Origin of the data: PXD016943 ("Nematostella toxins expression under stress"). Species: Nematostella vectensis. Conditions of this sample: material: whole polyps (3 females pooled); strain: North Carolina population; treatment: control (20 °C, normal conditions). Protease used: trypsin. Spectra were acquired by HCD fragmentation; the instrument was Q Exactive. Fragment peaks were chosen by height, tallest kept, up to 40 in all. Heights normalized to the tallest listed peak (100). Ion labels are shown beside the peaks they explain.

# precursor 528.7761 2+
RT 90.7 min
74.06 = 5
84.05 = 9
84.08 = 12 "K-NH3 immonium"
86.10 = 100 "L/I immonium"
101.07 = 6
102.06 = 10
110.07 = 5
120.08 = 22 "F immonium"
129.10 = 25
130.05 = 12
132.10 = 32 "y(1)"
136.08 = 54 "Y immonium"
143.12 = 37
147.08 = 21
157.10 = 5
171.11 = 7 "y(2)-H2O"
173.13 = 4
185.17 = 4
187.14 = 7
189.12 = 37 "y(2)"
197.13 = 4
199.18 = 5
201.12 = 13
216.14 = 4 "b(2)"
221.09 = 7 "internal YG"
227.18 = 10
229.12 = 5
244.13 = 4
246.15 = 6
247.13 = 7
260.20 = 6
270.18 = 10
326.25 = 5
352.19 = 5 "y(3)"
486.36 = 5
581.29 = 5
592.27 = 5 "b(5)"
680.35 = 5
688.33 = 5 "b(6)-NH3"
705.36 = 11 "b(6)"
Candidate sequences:
1. SKFDNLYGI (0.98)
Modified residues: none; Theoretical neutral mass: 1055.5288 Da; Matched intensity: 56%; Bonds covered: 5 of 8; Precursor neutral mass: 1055.538 Da; Cleavage: one end was not made by the enzyme